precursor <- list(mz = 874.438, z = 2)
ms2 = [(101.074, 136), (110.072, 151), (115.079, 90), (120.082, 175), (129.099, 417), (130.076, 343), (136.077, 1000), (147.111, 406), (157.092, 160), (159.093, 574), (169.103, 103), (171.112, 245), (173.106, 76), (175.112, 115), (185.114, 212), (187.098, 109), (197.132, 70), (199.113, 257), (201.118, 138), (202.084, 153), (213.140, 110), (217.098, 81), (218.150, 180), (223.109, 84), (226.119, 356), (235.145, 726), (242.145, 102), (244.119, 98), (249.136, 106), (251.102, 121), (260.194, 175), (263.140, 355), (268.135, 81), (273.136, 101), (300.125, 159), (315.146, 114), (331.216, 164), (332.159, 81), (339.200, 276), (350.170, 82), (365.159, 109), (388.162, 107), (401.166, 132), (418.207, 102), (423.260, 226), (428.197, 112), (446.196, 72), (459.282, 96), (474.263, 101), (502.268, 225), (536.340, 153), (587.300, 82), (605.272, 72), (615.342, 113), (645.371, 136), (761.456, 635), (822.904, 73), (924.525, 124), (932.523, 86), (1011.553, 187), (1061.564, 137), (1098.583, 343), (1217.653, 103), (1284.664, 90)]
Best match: VYSNWSSYPQLYIK
Confidence: 0.99
Modified residues: none
Elemental formula: C84H118N18O23
Theoretical neutral mass: 1746.8617 Da
Share of listed intensity explained: 54%
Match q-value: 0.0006
Source protein: Thioredoxin domain-containing protein (KY290_016019, A0ABQ7VUB6)
Location: 346-359
Protein's organism: Solanum tuberosum
Precursor neutral mass: 1746.861 Da
Marked peaks: 136.077 [imm(Y)], 147.111 [y1], 159.093 [imm(W)], 202.084 [SN internal], 223.109 [YS-CO internal], 226.119 [PQ internal], 235.145 [a2], 251.102 [YS internal], 260.194 [y2], 263.140 [b2], 332.159 [b3-H2O], 339.200 [PQL internal], 350.170 [b3], 388.162 [SNW internal], 423.260 [y3], 502.268 [YPQL internal], 536.340 [y4], 761.456 [y6], 924.525 [y7], 1011.553 [y8], 1098.583 [y9], 1284.664 [y10]

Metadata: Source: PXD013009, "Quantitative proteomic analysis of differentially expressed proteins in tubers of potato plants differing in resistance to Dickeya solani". Organism of origin: Solanum tuberosum. Conditions of this sample: material: tuber tissue. Enzyme: trypsin. Acquired on Q Exactive.